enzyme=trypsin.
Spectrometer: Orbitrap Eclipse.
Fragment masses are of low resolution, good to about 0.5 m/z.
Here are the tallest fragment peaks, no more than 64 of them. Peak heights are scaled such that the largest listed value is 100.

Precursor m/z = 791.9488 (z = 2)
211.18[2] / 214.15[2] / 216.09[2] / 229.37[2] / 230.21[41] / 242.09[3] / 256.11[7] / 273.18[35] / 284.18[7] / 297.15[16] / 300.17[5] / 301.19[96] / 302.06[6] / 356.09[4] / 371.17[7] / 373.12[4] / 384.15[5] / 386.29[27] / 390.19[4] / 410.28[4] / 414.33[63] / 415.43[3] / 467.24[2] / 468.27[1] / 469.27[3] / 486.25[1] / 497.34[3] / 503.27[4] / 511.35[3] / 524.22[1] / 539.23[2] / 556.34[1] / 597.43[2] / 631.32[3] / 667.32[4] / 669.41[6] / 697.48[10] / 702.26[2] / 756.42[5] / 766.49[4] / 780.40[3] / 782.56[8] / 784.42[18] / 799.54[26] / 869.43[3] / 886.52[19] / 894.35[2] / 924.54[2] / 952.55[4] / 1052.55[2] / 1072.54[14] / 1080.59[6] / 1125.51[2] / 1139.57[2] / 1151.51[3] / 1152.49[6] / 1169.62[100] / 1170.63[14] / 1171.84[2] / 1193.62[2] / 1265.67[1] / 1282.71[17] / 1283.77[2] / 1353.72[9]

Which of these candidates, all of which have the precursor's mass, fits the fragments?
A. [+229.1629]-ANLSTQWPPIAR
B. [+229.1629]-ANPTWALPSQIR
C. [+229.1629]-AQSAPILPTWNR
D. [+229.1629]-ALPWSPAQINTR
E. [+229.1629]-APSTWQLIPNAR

Select D ([+229.1629]-ALPWSPAQINTR).

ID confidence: firm
Annotation: a1 at 273.18; b1 at 301.19; y3-17 at 373.12; a2 at 386.29; y3 at 390.19; b2 at 414.33; b2 M+1 at 415.43; y4 at 503.27; b3 at 511.35; y5 at 631.32; a4 at 669.41; b4 at 697.48; a5 at 756.42; b5-18 at 766.49; b5 at 784.42; y7 at 799.54; y8-17 at 869.43; y8 at 886.52; b7 at 952.55; y9 at 1072.54; b8 at 1080.59; y10 at 1169.62; y10 M+1 at 1170.63; y11 at 1282.71; y11 M+1 at 1283.77